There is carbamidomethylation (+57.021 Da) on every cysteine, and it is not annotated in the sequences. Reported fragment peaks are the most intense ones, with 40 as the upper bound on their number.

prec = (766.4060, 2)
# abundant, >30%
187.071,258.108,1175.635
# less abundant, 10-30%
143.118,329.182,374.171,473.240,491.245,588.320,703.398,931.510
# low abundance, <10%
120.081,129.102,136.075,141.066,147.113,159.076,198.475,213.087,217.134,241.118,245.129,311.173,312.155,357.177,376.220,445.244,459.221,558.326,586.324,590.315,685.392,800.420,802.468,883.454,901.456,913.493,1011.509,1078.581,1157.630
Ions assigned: y1 +K (147.113), y3 +TQ (376.220), y4 +D (491.245), y5 +V (590.315), y6 +L (703.398), y7 +V (802.468), y8 +E (931.510), y9 +F (1078.581), y10 +P (1175.635), y10²⁺ (588.320), b2 +GE (187.071), b3 +A (258.108), b4 +V (357.177), y1-H2O (129.102), y4-H2O (473.240), y6-H2O (685.392), y8-H2O (913.493), y10-H2O (1157.630), a2 (159.076), a4 (329.182), PF-CO internal (217.134), PF internal (245.129), PFE internal (374.171), PFEVL internal (586.324), imm F (120.081)
ID: GEAVPFEVLVDTQK 99%
Elemental formula: C69H110N16O23
Theoretical neutral mass: 1530.7930 Da
Precursor mass error: +2.9 ppm
Share of listed intensity explained: 89%
Bond coverage: 11 of 13
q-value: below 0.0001
Protein match: Aminodeoxychorismate lyase (SMACR_07825, A0A8S8ZQ65)
Residues whose order the peaks leave open: G1-E2, T12-Q13

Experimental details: The sample material stems from Sordaria macrospora. Conditions of this sample: strain: R19027 (wild type); genotype: wild type; genome: PRJNA391581; material: mycelium; time: 7 days; medium: BMM liquid medium; method: trypsin digestion, pH 8. Proteolytic enzyme: trypsin.